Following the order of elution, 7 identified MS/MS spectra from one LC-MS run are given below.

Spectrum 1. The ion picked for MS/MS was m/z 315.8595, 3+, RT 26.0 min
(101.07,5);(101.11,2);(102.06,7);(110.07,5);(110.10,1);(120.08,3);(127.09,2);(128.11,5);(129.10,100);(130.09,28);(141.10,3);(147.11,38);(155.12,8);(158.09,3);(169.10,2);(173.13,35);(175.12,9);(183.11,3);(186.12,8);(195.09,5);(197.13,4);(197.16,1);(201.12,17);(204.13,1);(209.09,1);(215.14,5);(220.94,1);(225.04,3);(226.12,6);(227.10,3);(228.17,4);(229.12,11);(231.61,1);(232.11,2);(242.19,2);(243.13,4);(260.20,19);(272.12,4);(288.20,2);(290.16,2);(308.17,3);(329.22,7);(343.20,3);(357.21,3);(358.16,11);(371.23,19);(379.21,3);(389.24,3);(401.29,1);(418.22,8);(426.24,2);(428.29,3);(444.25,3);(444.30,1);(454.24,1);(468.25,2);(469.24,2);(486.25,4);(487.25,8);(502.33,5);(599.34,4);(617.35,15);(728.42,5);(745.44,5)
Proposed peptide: TVKDIELK - 99%
Residues whose order the peaks leave open: T1-V2
Explained peaks:
(101.07,5) <unassigned>;(101.11,2) <K immonium>;(102.06,7) <E immonium>;(110.07,5) <unassigned>;(110.10,1) <unassigned>;(120.08,3) <unassigned>;(127.09,2) <unassigned>;(128.11,5) <unassigned>;(129.10,100) <y1-H2O>;(130.09,28) <y1-NH3>;(141.10,3) <unassigned>;(147.11,38) <y1>;(155.12,8) <unassigned>;(158.09,3) <unassigned>;(169.10,2) <unassigned>;(173.13,35) <a2>;(175.12,9) <unassigned>;(183.11,3) <b2-H2O>;(186.12,8) <unassigned>;(195.09,5) <unassigned>;(197.13,4) <unassigned>;(197.16,1) <unassigned>;(201.12,17) <b2>;(204.13,1) <unassigned>;(209.09,1) <unassigned>;(215.14,5) <int. IE-CO>;(220.94,1) <unassigned>;(225.04,3) <unassigned>;(226.12,6) <unassigned>;(227.10,3) <unassigned>;(228.17,4) <int. VK>;(229.12,11) <int. DI>;(231.61,1) <unassigned>;(232.11,2) <unassigned>;(242.19,2) <y2-H2O>;(243.13,4) <int. IE>;(260.20,19) <y2>;(272.12,4) <unassigned>;(288.20,2) <unassigned>;(290.16,2) <unassigned>;(308.17,3) <unassigned>;(329.22,7) <b3>;(343.20,3) <int. VKD>;(357.21,3) <int. KDI>;(358.16,11) <int. DIE>;(371.23,19) <y3-H2O>;(379.21,3) <unassigned>;(389.24,3) <y3>;(401.29,1) <unassigned>;(418.22,8) <unassigned>;(426.24,2) <b4-H2O>;(428.29,3) <unassigned>;(444.25,3) <b4>;(444.30,1) <unassigned>;(454.24,1) <unassigned>;(468.25,2) <unassigned>;(469.24,2) <unassigned>;(486.25,4) <int. KDIE>;(487.25,8) <unassigned>;(502.33,5) <y4>;(599.34,4) <y5-H2O>;(617.35,15) <y5>;(728.42,5) <y6-NH3>;(745.44,5) <y6>

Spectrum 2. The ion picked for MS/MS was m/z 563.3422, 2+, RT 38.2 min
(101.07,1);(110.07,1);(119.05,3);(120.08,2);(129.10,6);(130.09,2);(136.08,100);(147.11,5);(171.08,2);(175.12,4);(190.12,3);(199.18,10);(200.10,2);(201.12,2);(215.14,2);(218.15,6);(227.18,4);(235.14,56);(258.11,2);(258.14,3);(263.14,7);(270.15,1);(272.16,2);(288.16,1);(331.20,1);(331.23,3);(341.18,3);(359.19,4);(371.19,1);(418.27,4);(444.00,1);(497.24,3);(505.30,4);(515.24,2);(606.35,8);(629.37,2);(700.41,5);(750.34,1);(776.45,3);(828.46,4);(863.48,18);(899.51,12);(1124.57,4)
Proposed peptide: IIAQAGQLGVR - 90%
Residues whose order the peaks leave open: G6-V10
Explained peaks:
(101.07,1) <Q immonium>;(110.07,1) <unassigned>;(119.05,3) <unassigned>;(120.08,2) <unassigned>;(129.10,6) <unassigned>;(130.09,2) <unassigned>;(136.08,100) <unassigned>;(147.11,5) <unassigned>;(171.08,2) <unassigned>;(175.12,4) <y1>;(190.12,3) <unassigned>;(199.18,10) <a2>;(200.10,2) <unassigned>;(201.12,2) <unassigned>;(215.14,2) <unassigned>;(218.15,6) <unassigned>;(227.18,4) <b2>;(235.14,56) <unassigned>;(258.11,2) <unassigned>;(258.14,3) <unassigned>;(263.14,7) <unassigned>;(270.15,1) <unassigned>;(272.16,2) <unassigned>;(288.16,1) <unassigned>;(331.20,1) <unassigned>;(331.23,3) <unassigned>;(341.18,3) <unassigned>;(359.19,4) <unassigned>;(371.19,1) <unassigned>;(418.27,4) <unassigned>;(444.00,1) <unassigned>;(497.24,3) <unassigned>;(505.30,4) <unassigned>;(515.24,2) <unassigned>;(606.35,8) <unassigned>;(629.37,2) <y6>;(700.41,5) <y7>;(750.34,1) <unassigned>;(776.45,3) <unassigned>;(828.46,4) <y8>;(863.48,18) <unassigned>;(899.51,12) <y9>;(1124.57,4) <unassigned>

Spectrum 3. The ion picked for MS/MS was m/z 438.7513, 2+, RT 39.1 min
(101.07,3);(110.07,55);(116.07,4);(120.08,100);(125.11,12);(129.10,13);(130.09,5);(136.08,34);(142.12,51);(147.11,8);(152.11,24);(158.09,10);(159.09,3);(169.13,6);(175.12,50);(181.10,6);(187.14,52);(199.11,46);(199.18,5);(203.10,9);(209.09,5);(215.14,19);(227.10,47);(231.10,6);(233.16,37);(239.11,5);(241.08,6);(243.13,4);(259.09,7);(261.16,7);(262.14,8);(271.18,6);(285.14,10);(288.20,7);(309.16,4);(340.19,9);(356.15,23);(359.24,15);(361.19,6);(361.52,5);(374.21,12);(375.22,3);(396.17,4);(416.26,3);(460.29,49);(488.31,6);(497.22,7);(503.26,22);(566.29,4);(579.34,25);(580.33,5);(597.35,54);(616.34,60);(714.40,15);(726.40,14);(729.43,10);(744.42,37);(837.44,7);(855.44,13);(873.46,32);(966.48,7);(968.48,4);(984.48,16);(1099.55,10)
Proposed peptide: FLIEQAR - 99%
Residues whose order the peaks leave open: Q5-A6
Explained peaks:
(101.07,3) <Q immonium>;(110.07,55) <unassigned>;(116.07,4) <unassigned>;(120.08,100) <F immonium>;(125.11,12) <unassigned>;(129.10,13) <unassigned>;(130.09,5) <unassigned>;(136.08,34) <unassigned>;(142.12,51) <unassigned>;(147.11,8) <unassigned>;(152.11,24) <unassigned>;(158.09,10) <y1-NH3>;(159.09,3) <unassigned>;(169.13,6) <unassigned>;(175.12,50) <y1>;(181.10,6) <unassigned>;(187.14,52) <unassigned>;(199.11,46) <unassigned>;(199.18,5) <unassigned>;(203.10,9) <unassigned>;(209.09,5) <unassigned>;(215.14,19) <unassigned>;(227.10,47) <unassigned>;(231.10,6) <unassigned>;(233.16,37) <a2>;(239.11,5) <unassigned>;(241.08,6) <unassigned>;(243.13,4) <unassigned>;(259.09,7) <unassigned>;(261.16,7) <b2>;(262.14,8) <unassigned>;(271.18,6) <unassigned>;(285.14,10) <unassigned>;(288.20,7) <unassigned>;(309.16,4) <unassigned>;(340.19,9) <unassigned>;(356.15,23) <unassigned>;(359.24,15) <unassigned>;(361.19,6) <unassigned>;(361.52,5) <unassigned>;(374.21,12) <y3>;(375.22,3) <unassigned>;(396.17,4) <unassigned>;(416.26,3) <unassigned>;(460.29,49) <unassigned>;(488.31,6) <unassigned>;(497.22,7) <unassigned>;(503.26,22) <y4>;(566.29,4) <unassigned>;(579.34,25) <unassigned>;(580.33,5) <unassigned>;(597.35,54) <unassigned>;(616.34,60) <y5>;(714.40,15) <unassigned>;(726.40,14) <unassigned>;(729.43,10) <y6>;(744.42,37) <unassigned>;(837.44,7) <unassigned>;(855.44,13) <unassigned>;(873.46,32) <unassigned>;(966.48,7) <unassigned>;(968.48,4) <unassigned>;(984.48,16) <unassigned>;(1099.55,10) <unassigned>
Probably co-isolated: LTPEEFHTAIR [z=3] - b2 215.14, y2 288.20, y3 359.24, y4 460.29, y5 597.35, y6 744.42, y7 873.46, y9 1099.55

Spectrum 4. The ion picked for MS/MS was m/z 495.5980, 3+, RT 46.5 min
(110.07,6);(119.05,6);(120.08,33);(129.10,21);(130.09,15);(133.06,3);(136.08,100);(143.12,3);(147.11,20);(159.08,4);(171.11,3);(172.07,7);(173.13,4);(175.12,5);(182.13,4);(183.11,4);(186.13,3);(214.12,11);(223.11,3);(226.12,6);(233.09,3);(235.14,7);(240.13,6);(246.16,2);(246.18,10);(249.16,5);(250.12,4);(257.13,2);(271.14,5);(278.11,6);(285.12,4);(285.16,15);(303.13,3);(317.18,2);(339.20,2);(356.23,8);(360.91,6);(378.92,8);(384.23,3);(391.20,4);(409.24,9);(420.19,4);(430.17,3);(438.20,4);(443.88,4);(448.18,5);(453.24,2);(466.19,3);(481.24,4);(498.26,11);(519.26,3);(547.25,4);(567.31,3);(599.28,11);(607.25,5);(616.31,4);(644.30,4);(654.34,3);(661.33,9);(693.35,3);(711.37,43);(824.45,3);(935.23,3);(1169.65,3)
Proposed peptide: IGNVNYLGSGTYVK - 99%
Residues whose order the peaks leave open: I1-G2, G10-T11
Explained peaks:
(110.07,6) <unassigned>;(119.05,6) <unassigned>;(120.08,33) <unassigned>;(129.10,21) <y1-H2O>;(130.09,15) <y1-NH3>;(133.06,3) <unassigned>;(136.08,100) <Y immonium>;(143.12,3) <a2>;(147.11,20) <y1>;(159.08,4) <int. GT>;(171.11,3) <b2>;(172.07,7) <int. GN>;(173.13,4) <unassigned>;(175.12,5) <unassigned>;(182.13,4) <unassigned>;(183.11,4) <unassigned>;(186.13,3) <int. NV-CO>;(214.12,11) <int. NV>;(223.11,3) <unassigned>;(226.12,6) <unassigned>;(233.09,3) <unassigned>;(235.14,7) <unassigned>;(240.13,6) <unassigned>;(246.16,2) <unassigned>;(246.18,10) <y2>;(249.16,5) <unassigned>;(250.12,4) <int. NY-CO>;(257.13,2) <unassigned>;(271.14,5) <int. GNV>;(278.11,6) <int. NY>;(285.12,4) <unassigned>;(285.16,15) <b3>;(303.13,3) <int. GSGT>;(317.18,2) <unassigned>;(339.20,2) <unassigned>;(356.23,8) <a4>;(360.91,6) <unassigned>;(378.92,8) <unassigned>;(384.23,3) <b4>;(391.20,4) <int. NYL>;(409.24,9) <y3>;(420.19,4) <unassigned>;(430.17,3) <unassigned>;(438.20,4) <unassigned>;(443.88,4) <unassigned>;(448.18,5) <unassigned>;(453.24,2) <unassigned>;(466.19,3) <unassigned>;(481.24,4) <b5-NH3>;(498.26,11) <b5>;(519.26,3) <unassigned>;(547.25,4) <unassigned>;(567.31,3) <y5>;(599.28,11) <unassigned>;(607.25,5) <unassigned>;(616.31,4) <unassigned>;(644.30,4) <b6-NH3>;(654.34,3) <y6>;(661.33,9) <b6>;(693.35,3) <y7-H2O>;(711.37,43) <y7>;(824.45,3) <y8>;(935.23,3) <unassigned>;(1169.65,3) <unassigned>

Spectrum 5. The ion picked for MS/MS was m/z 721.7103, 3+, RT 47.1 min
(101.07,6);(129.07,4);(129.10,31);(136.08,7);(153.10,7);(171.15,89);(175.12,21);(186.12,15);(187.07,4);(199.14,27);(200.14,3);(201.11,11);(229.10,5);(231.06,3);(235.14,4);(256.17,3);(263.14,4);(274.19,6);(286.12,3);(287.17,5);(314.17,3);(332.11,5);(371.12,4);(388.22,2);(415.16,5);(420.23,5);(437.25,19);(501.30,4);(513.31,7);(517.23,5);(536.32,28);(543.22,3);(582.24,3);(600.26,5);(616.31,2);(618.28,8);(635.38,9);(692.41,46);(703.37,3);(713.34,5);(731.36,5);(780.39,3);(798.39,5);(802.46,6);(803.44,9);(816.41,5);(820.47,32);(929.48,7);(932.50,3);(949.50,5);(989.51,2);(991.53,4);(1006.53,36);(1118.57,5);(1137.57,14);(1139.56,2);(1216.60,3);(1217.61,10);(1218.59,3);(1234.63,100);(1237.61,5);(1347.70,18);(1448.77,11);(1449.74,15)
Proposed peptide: VVDDTGKTLPMGEQGVVYVR - 99%
Residues whose order the peaks leave open: D4-K7
Explained peaks:
(101.07,6) <Q immonium>;(129.07,4) <unassigned>;(129.10,31) <unassigned>;(136.08,7) <Y immonium>;(153.10,7) <unassigned>;(171.15,89) <a2>;(175.12,21) <y1>;(186.12,15) <int. GK>;(187.07,4) <int. GE>;(199.14,27) <b2>;(200.14,3) <unassigned>;(201.11,11) <int. PM-CO>;(229.10,5) <int. PM>;(231.06,3) <int. DD>;(235.14,4) <int. VY-CO>;(256.17,3) <int. GVV>;(263.14,4) <int. VY>;(274.19,6) <y2>;(286.12,3) <int. PMG>;(287.17,5) <int. TGK>;(314.17,3) <b3>;(332.11,5) <int. DDT>;(371.12,4) <unassigned>;(388.22,2) <int. TGKT>;(415.16,5) <int. PMGE>;(420.23,5) <y3-NH3>;(437.25,19) <y3>;(501.30,4) <unassigned>;(513.31,7) <unassigned>;(517.23,5) <unassigned>;(536.32,28) <y4>;(543.22,3) <int. PMGEQ>;(582.24,3) <unassigned>;(600.26,5) <unassigned>;(616.31,2) <unassigned>;(618.28,8) <unassigned>;(635.38,9) <y5>;(692.41,46) <y6>;(703.37,3) <unassigned>;(713.34,5) <unassigned>;(731.36,5) <unassigned>;(780.39,3) <unassigned>;(798.39,5) <b8-H2O>;(802.46,6) <unassigned>;(803.44,9) <y7-NH3>;(816.41,5) <b8>;(820.47,32) <y7>;(929.48,7) <b9>;(932.50,3) <y8-NH3>;(949.50,5) <y8>;(989.51,2) <y9-NH3>;(991.53,4) <unassigned>;(1006.53,36) <y9>;(1118.57,5) <unassigned>;(1137.57,14) <y10>;(1139.56,2) <b11-H2O>;(1216.60,3) <y11-H2O>;(1217.61,10) <y11-NH3>;(1218.59,3) <unassigned>;(1234.63,100) <y11>;(1237.61,5) <unassigned>;(1347.70,18) <y12>;(1448.77,11) <y13>;(1449.74,15) <unassigned>

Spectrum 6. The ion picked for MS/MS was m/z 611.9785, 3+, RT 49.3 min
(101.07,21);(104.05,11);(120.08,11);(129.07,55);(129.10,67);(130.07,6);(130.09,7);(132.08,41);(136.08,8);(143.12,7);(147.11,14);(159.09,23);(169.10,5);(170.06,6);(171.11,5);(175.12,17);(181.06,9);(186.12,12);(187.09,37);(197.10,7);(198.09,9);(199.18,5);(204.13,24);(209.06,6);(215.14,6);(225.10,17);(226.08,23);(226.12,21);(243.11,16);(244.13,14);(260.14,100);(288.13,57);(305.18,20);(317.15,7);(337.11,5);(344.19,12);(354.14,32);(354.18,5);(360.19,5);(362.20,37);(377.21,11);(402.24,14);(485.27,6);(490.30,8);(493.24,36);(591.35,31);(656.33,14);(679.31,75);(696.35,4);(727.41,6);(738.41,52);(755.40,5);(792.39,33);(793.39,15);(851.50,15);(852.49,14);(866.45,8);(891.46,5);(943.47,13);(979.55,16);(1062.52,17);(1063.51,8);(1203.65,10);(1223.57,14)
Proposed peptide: TWIDKQGNVLGEMGTGK - 99%
Residues whose order the peaks leave open: T1-W2, I3-Q6, G7-N8, G11-E12
Explained peaks:
(101.07,21) <Q immonium>;(104.05,11) <M immonium>;(120.08,11) <unassigned>;(129.07,55) <unassigned>;(129.10,67) <y1-H2O>;(130.07,6) <unassigned>;(130.09,7) <y1-NH3>;(132.08,41) <unassigned>;(136.08,8) <unassigned>;(143.12,7) <unassigned>;(147.11,14) <y1>;(159.09,23) <W immonium>;(169.10,5) <unassigned>;(170.06,6) <unassigned>;(171.11,5) <unassigned>;(175.12,17) <unassigned>;(181.06,9) <unassigned>;(186.12,12) <y2-H2O>;(187.09,37) <unassigned>;(197.10,7) <unassigned>;(198.09,9) <unassigned>;(199.18,5) <unassigned>;(204.13,24) <y2>;(209.06,6) <unassigned>;(215.14,6) <unassigned>;(225.10,17) <unassigned>;(226.08,23) <unassigned>;(226.12,21) <unassigned>;(243.11,16) <unassigned>;(244.13,14) <unassigned>;(260.14,100) <a2>;(288.13,57) <b2>;(305.18,20) <y3>;(317.15,7) <unassigned>;(337.11,5) <unassigned>;(344.19,12) <y4-H2O>;(354.14,32) <unassigned>;(354.18,5) <unassigned>;(360.19,5) <unassigned>;(362.20,37) <y4>;(377.21,11) <unassigned>;(402.24,14) <unassigned>;(485.27,6) <int. IDKQ>;(490.30,8) <unassigned>;(493.24,36) <y5>;(591.35,31) <unassigned>;(656.33,14) <unassigned>;(679.31,75) <y7>;(696.35,4) <unassigned>;(727.41,6) <unassigned>;(738.41,52) <unassigned>;(755.40,5) <unassigned>;(792.39,33) <y8>;(793.39,15) <unassigned>;(851.50,15) <unassigned>;(852.49,14) <unassigned>;(866.45,8) <unassigned>;(891.46,5) <y9>;(943.47,13) <b8>;(979.55,16) <unassigned>;(1062.52,17) <y11>;(1063.51,8) <unassigned>;(1203.65,10) <unassigned>;(1223.57,14) <unassigned>
Probably co-isolated: QNQLFTLTTR [z=2] - y1 175.12, b2 243.11, y3 377.21, y4 490.30, y5 591.35, y6 738.41, y7 851.50

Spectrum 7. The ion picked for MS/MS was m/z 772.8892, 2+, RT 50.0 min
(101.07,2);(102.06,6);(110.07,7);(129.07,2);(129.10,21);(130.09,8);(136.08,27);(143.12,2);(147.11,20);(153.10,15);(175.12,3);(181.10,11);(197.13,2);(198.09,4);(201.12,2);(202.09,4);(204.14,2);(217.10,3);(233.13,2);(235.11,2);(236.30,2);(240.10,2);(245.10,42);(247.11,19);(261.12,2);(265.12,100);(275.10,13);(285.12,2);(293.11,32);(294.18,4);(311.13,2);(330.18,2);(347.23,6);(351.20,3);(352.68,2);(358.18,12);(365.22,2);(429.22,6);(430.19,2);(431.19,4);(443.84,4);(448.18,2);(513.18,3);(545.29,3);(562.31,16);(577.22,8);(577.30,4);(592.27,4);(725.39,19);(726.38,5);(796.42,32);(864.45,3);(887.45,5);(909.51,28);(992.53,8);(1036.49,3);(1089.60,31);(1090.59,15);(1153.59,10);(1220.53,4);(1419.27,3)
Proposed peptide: EYVPM(ox)LAYSQSIK - 99%
Residues whose order the peaks leave open: E1-Y2, P4-M5, S9-Q10, S11-I12
Explained peaks:
(101.07,2) <Q immonium>;(102.06,6) <a1>;(110.07,7) <unassigned>;(129.07,2) <unassigned>;(129.10,21) <y1-H2O>;(130.09,8) <y1-NH3>;(136.08,27) <Y immonium>;(143.12,2) <unassigned>;(147.11,20) <y1>;(153.10,15) <unassigned>;(175.12,3) <unassigned>;(181.10,11) <unassigned>;(197.13,2) <int. VP>;(198.09,4) <unassigned>;(201.12,2) <int. SI>;(202.09,4) <unassigned>;(204.14,2) <unassigned>;(217.10,3) <int. PM(ox)-CO>;(233.13,2) <unassigned>;(235.11,2) <int. AY>;(236.30,2) <unassigned>;(240.10,2) <unassigned>;(245.10,42) <int. PM(ox)>;(247.11,19) <unassigned>;(261.12,2) <unassigned>;(265.12,100) <a2>;(275.10,13) <b2-H2O>;(285.12,2) <unassigned>;(293.11,32) <b2>;(294.18,4) <unassigned>;(311.13,2) <unassigned>;(330.18,2) <unassigned>;(347.23,6) <y3>;(351.20,3) <unassigned>;(352.68,2) <unassigned>;(358.18,12) <int. PM(ox)L>;(365.22,2) <unassigned>;(429.22,6) <int. PM(ox)LA>;(430.19,2) <unassigned>;(431.19,4) <unassigned>;(443.84,4) <unassigned>;(448.18,2) <unassigned>;(513.18,3) <unassigned>;(545.29,3) <y5-NH3>;(562.31,16) <y5>;(577.22,8) <unassigned>;(577.30,4) <y10++>;(592.27,4) <unassigned>;(725.39,19) <y6>;(726.38,5) <unassigned>;(796.42,32) <y7>;(864.45,3) <unassigned>;(887.45,5) <unassigned>;(909.51,28) <y8>;(992.53,8) <unassigned>;(1036.49,3) <unassigned>;(1089.60,31) <y10-CH4SO>;(1090.59,15) <unassigned>;(1153.59,10) <y10>;(1220.53,4) <unassigned>;(1419.27,3) <unassigned>

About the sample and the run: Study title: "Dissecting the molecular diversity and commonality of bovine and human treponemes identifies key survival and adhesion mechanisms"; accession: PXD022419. Recorded for this sample: material: cell pellet. Digestion protease: trypsin. Measurements were performed with Q Exactive as the instrument.